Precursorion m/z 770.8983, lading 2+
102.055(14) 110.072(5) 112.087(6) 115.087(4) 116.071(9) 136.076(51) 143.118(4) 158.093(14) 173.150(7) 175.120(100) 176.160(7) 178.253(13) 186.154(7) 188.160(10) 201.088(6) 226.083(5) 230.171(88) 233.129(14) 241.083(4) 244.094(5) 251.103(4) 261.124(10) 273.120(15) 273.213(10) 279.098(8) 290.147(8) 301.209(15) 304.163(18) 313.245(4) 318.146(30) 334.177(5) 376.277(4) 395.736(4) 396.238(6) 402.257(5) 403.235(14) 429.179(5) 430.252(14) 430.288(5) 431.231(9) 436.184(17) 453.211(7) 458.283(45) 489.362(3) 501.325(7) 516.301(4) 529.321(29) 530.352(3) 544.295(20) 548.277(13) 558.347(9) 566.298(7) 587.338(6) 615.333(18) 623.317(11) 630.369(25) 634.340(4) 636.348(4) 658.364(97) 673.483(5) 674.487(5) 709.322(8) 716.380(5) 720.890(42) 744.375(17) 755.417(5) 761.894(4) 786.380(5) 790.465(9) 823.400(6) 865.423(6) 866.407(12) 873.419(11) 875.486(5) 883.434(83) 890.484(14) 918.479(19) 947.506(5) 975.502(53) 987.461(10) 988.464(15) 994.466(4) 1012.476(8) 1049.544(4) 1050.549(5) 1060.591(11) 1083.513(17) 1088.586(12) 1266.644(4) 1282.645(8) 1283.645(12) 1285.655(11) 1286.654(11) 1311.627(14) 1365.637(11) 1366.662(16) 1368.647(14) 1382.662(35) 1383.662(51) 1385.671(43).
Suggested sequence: [+229.1629]-K[+100.0160]AEPYGIYDR (probable, 90%)
Calculated mass: 1539.7772 Da
From protein: NADH-quinone oxidoreductase subunit D (nuoD, Q24UB8)
Residues: 236-245
Organism: Desulfitobacterium hafniense
Marked peaks: 102.06 is imm. E; 112.09 is imm. R-NH3; 136.08 is imm. Y; 158.09 is y1-NH3; 175.12 is y1; 201.09 is internal-AE; 230.17 is cleaved tag; 233.13 is internal-PY-CO; 251.10 is internal-YD-CO; 261.12 is internal-PY; 273.12 is y2-NH3; 279.10 is internal-YD; 290.15 is y2; 318.15 is internal-PYG; 334.18 is internal-YGI; 430.29 is a1; 431.23 is internal-PYGI; 436.18 is y3-NH3; 453.21 is y3; 458.28 is b1; 501.33 is a2; 529.32 is b2; 566.30 is y4; 623.32 is y5; 630.37 is a3; 658.36 is b3; 709.32 is internal-PYGIYD; 755.42 is b4; 761.89 is prec-H2O²⁺; 786.38 is y6; 865.42 is y7-H2O; 866.41 is y7-NH3; 883.43 is y7; 890.48 is a5; 918.48 is b5; 947.51 is a6; 975.50 is b6; 994.47 is y8-H2O; 1012.48 is y8; 1060.59 is a7; 1083.51 is y9; 1088.59 is b7

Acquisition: In terms of species, the sample is from Desulfitobacterium hafniense DCB-2. Experimental condition: strain: DCB-2; material: cells; extract: OFF-Gel peptide fraction; fraction: 01. Cleavage enzyme: trypsin. Instrument = Orbitrap Fusion Lumos; fragmentation = HCD.